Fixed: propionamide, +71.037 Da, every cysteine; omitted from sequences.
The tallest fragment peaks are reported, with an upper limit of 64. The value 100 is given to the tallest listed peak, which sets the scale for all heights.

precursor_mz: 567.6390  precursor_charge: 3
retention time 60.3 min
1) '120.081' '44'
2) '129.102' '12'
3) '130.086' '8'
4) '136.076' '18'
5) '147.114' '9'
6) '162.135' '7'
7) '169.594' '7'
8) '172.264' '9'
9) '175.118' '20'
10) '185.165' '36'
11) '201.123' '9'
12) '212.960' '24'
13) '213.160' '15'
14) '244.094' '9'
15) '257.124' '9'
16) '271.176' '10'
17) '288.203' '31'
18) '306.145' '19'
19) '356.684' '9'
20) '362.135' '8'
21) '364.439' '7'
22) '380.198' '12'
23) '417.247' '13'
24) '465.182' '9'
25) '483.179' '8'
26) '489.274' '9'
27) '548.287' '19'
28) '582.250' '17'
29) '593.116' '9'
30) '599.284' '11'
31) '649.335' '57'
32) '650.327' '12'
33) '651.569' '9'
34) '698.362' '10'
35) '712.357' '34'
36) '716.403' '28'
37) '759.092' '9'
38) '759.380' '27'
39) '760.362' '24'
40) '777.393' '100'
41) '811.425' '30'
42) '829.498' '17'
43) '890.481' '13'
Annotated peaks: 175.12 y1 | 185.17 a2 | 213.16 b2 | 244.09 internal EN | 257.12 internal QQ | 271.18 y2-NH3 | 288.20 y2 | 362.14 internal TME | 380.20 y6-H2O++ | 417.25 y3 | 548.29 y4 | 649.34 y5 | 712.36 b6 | 759.38 y6-H2O | 760.36 y6-NH3 | 777.39 y6 | 811.43 b7 | 890.48 y7
Peptide: IVQQENVIQTMELR 99%
PTMs: none
Chemical formula: C72H125N21O24S
Calculated mass: 1699.8927 Da
Precursor error: +1.4 ppm
Share of listed intensity explained: 59%
Bonds covered: 9 of 13
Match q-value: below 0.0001
Protein: Sorting nexin-8 (SNX8, Q2KHV6)
Residues: 371-384
Protein's organism: Bos taurus
Observed mass: 1699.895 Da

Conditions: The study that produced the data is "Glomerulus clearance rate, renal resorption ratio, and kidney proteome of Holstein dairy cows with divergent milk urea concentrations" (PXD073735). The biological source of the sample is Bos taurus. The sample: strain: German Holstein; material: kidney cortex and medulla; medium: total mixed ration, 15% crude protein. Digestion was done with trypsin. MS instrument: Q Exactive HF.